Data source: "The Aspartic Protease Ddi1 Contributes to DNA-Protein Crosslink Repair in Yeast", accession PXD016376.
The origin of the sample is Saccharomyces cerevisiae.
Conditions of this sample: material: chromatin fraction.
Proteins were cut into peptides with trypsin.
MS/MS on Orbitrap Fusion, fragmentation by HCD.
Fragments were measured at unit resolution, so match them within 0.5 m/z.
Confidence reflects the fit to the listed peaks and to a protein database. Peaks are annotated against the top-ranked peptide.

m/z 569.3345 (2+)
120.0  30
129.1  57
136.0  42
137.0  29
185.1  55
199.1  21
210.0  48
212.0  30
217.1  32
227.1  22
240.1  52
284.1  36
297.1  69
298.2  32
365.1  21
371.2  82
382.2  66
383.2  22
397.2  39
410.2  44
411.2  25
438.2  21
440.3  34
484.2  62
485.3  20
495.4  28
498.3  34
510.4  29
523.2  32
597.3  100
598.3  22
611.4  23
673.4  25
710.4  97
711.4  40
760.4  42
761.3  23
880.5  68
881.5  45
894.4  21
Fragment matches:
284.1  y2+
371.2  y3+
484.2  y4+
597.3  y5+
710.4  y6+
880.5  y8+
240.1  b2-H2O+
297.1  b3-H2O+
410.2  b4-H2O+
523.2  b5-H2O+
485.3  y4+ iso1
598.3  y5+ iso1
711.4  y6+ iso1
881.5  y8+ iso1
Ranking: {"EQGLIIISEK(+8.01)": "99%"}
Molecular formula: C44[13C]6H88N10[15N]2O17
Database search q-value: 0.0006
Protein match: Nuclear migration protein NUM1 (NUM1, Q00402)
Taxon: Saccharomyces cerevisiae
Measured neutral mass: 1136.654 Da
Order taken from the database: E1-Q2, G3-L4, E9-K10